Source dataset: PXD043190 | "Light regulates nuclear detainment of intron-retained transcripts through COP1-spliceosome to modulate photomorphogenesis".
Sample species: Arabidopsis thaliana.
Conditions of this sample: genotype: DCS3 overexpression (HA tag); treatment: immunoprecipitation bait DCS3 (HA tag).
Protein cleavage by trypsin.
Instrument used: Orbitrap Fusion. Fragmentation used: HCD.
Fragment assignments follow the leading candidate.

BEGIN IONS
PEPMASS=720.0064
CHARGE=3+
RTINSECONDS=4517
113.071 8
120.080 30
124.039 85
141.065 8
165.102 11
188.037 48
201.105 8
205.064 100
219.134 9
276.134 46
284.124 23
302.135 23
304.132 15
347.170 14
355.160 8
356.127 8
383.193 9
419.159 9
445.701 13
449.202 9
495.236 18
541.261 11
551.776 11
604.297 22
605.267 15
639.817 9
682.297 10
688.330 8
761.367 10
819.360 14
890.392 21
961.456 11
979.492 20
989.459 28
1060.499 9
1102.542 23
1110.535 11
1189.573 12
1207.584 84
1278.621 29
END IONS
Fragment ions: 120.080 (Imm-F), 141.065 (b2-CH4SO+), 205.064 (b2+), 219.134 (y2+), 276.134 (a3+), 284.124 (int VDS-H2O), 302.135 (int VDS), 304.132 (b3+), 347.170 (int FQA), 355.160 (b4-CH4SO+), 419.159 (b4+), 449.202 (int DSVF), 541.261 (b6-CH4SO+), 604.297 (y12++), 639.817 (y13++), 688.330 (b7-CH4SO+), 979.492 (y10+), 1110.535 (y11+), 1189.573 (y12-H2O+), 1207.584 (y12+), 1278.621 (y13+)
Suggested sequence: GM(ox)VDSVFQAPMGTGTHHAVLS, 90%
Modifications: oxidation on M2; Molecular formula: C92H144N26O30S2; Calculated mass: 2156.9983 Da; Precursor error: -0.4 ppm; Bonds covered: 8 of 20; Precursor neutral mass: 2156.997 Da; Cleavage: one end was not made by the enzyme; Order taken from the database: G1-M2, S5-Q8, G12-V19, L20-S21